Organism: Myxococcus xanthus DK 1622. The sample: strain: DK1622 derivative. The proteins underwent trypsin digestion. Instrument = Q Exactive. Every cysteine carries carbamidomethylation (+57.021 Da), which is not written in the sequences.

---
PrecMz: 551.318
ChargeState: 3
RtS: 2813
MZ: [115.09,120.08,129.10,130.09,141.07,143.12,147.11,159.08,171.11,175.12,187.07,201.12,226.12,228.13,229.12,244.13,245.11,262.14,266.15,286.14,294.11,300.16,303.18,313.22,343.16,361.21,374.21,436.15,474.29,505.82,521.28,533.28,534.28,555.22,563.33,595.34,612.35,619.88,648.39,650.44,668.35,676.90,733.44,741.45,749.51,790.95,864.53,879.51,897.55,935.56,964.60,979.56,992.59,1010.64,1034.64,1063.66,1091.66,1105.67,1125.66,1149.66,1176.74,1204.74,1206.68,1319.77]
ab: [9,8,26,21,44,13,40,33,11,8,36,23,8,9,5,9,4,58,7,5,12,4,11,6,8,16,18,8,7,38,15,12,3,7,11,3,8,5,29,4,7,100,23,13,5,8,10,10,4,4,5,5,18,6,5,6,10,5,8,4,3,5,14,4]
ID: ADLGGIDLRPGLLVDK, probability 99%
Mods: none | Formula: C73H126N20O23 | Calculated mass: 1650.9305 Da | Cleavages seen: 13 of 15 | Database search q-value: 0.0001 | Source protein: AsmA family protein (MXAN_0182, Q1DFV8) | Protein positions: 456-471 | Organism: Myxococcus xanthus | Residues whose order the peaks leave open: P10-L12
Marked peaks: [(129.10, "y_1-H2O"), (130.09, "y_1-NH3"), (143.12, "internal-LG-CO"), (147.11, "y_1"), (159.08, "a_2"), (171.11, "internal-LG"), (187.07, "b_2"), (201.12, "internal-DL-CO"), (228.13, "internal-LGG"), (229.12, "internal-DL"), (244.13, "y_2-H2O"), (245.11, "y_2-NH3"), (262.14, "y_2"), (286.14, "internal-DLG"), (300.16, "b_3"), (343.16, "internal-DLGG"), (361.21, "y_3"), (474.29, "y_4"), (505.82, "y_9(2+)"), (563.33, "y_10(2+)"), (595.34, "internal-PGLLVD"), (619.88, "y_11(2+)"), (648.39, "y_12(2+)"), (676.90, "y_13(2+)"), (733.44, "y_14(2+)"), (741.45, "y_7"), (790.95, "y_15(2+)"), (897.55, "y_8"), (1010.64, "y_9"), (1125.66, "y_10")]